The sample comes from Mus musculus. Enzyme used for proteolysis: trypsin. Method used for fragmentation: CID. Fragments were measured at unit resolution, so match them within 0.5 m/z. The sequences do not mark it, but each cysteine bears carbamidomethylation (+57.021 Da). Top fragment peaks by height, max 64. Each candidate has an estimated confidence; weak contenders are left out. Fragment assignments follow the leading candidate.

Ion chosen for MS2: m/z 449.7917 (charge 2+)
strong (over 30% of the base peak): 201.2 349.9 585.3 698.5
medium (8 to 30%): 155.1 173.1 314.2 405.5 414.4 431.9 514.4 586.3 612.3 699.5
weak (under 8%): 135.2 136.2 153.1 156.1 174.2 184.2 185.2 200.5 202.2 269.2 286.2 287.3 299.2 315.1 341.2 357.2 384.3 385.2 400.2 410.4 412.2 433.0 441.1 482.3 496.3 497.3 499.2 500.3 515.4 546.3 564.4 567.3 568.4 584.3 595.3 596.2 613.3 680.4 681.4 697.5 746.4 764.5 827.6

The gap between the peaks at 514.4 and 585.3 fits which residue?
Observed difference: 70.9. Matching residue: alanine (A). Residue mass: 71.0.

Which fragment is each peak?
y1+ (153.1); a2+ (173.1); b2+ (201.2); y2-H2O+ (269.2); a3+ (286.2); y2+ (287.3); b3+ (314.2); y6++ (349.9); b4+ (385.2); y3+ (400.2); y7-H2O++ (405.5); y7++ (414.4); b5-NH3+ (482.3); y4-NH3+ (497.3); b5+ (499.2); b5+ isotope (500.3); y4+ (514.4); y4+ isotope (515.4); a6+ (584.3); y5+ (585.3); y5+ isotope (586.3); b6-NH3+ (595.3); b6-NH3+ isotope (596.2); b6+ (612.3); b6+ isotope (613.3); y6-H2O+ (680.4); y6-NH3+ (681.4); y6+ (698.5); y6+ isotope (699.5); b7+ (746.4); y7+ (827.6)

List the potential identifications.
- AEIANIK[+6.0201]K[+6.0201], 0.99